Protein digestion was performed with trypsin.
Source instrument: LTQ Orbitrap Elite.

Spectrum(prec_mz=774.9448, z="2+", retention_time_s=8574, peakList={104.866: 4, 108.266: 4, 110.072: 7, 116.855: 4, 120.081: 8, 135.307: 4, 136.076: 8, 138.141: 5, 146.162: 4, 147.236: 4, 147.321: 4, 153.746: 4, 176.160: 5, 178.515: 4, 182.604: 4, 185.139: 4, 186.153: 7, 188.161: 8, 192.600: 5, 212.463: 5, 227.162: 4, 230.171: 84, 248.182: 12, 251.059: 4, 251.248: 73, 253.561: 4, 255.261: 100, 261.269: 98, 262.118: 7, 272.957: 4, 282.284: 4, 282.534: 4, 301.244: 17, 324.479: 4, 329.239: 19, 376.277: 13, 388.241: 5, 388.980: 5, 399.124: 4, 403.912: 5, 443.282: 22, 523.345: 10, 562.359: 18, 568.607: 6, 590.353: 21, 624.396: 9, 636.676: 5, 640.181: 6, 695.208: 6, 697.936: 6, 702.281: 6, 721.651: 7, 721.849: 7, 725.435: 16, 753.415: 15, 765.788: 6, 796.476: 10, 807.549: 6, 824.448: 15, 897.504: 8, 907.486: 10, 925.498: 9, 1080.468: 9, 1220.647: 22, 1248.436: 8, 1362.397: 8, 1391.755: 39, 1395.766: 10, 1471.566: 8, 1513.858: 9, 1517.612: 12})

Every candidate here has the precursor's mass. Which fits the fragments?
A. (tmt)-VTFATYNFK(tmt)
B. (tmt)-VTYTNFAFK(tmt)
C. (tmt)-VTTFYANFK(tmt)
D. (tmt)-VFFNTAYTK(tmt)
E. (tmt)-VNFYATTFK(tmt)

Which one? E, (tmt)-VNFYATTFK(tmt). For the b and y ions, the match counts are 4 for A, 4 for B, 4 for C, 3 for D and 12 for E.

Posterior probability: 0.99
Peak assignments:
cleaved tag 230.171
y8 1220.647
b2 443.282
b3 590.353
b1 329.239
a3 562.359
a1 301.244
y4 725.435
b5 824.448
b4 753.415
y1 376.277
y2 523.345
b6-H2O 907.486
y5 796.476
b6 925.498
y3 624.396
imm(Y) 136.076
imm(F) 120.081
a6 897.504